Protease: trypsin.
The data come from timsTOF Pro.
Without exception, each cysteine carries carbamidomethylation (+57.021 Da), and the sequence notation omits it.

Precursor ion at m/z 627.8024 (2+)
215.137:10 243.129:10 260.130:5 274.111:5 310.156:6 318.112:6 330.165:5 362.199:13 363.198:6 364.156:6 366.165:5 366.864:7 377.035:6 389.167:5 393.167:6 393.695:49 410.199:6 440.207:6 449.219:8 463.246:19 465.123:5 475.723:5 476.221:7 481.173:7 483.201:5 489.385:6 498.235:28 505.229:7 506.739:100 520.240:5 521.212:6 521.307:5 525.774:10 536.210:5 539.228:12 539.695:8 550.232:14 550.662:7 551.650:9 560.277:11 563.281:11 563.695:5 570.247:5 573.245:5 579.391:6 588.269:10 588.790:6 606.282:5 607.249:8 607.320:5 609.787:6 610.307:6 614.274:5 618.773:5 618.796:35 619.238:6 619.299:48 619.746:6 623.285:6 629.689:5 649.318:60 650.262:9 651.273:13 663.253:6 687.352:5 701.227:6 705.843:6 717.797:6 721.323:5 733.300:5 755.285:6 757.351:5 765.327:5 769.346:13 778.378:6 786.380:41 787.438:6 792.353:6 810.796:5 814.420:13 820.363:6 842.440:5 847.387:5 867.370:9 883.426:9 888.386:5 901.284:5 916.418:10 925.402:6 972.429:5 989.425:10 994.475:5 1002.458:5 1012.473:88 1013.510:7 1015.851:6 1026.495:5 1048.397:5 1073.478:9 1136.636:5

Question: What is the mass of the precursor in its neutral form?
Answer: Taking the proton mass 1.00728 off the m/z and then multiplying by 2 gives 1253.590 Da.

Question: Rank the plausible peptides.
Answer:
1. ELPEHWTNTK - very strong, 99%

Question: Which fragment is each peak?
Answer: 215.137 = a2, 243.129 = b2, 362.199 = y3, 364.156 = internal PEH, 393.695 = y6^2, 463.246 = y4, 506.739 = y8^2, 539.228 = internal HWTN, 550.232 = internal PEHW, 563.281 = y9^2, 588.269 = b5-H2O, 606.282 = b5, 618.796 = parent-H2O^2, 619.299 = parent-H2O^2+i, 649.318 = y5, 765.327 = internal PEHWTN, 769.346 = y6-NH3, 786.380 = y6, 792.353 = b6, 989.425 = b8-H2O, 1012.473 = y8

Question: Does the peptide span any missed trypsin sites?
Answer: No.

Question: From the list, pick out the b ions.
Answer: b2, b5 and b6.